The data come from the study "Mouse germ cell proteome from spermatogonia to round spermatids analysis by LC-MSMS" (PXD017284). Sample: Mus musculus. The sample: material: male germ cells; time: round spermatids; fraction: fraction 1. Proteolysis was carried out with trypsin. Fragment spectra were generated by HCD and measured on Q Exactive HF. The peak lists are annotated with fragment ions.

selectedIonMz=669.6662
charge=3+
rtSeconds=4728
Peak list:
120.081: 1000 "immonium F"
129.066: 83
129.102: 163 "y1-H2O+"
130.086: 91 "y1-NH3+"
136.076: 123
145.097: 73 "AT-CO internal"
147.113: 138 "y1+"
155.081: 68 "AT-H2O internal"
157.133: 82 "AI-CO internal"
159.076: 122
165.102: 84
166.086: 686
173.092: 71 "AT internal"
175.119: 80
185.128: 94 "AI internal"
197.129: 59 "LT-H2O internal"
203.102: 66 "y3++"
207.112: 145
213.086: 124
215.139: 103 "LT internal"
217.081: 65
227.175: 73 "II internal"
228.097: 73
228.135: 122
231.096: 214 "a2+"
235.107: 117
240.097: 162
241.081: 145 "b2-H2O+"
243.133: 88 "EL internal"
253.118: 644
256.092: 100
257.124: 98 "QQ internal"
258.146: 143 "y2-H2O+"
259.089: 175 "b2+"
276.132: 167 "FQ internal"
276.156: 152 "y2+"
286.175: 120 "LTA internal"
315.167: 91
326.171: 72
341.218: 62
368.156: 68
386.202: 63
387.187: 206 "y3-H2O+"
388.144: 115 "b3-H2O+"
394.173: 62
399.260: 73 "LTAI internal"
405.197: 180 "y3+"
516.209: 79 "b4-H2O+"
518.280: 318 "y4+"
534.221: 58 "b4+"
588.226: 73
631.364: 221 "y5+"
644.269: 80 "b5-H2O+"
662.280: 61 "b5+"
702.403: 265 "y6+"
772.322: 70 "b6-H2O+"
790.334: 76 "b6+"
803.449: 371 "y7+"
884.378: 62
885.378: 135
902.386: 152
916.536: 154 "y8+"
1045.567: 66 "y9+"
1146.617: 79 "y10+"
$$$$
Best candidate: EEFQQQATELTAIIEEK (confidence 0.99)
Modifications: none
Precursor error: -3.8 ppm
Bonds covered: 14 of 16
From protein: Golgin subfamily A member 1 (Golga1, Q9CW79)
Residues: 494-510
Organism: Mus musculus
Order not fixed by the main ion series: F3-Q4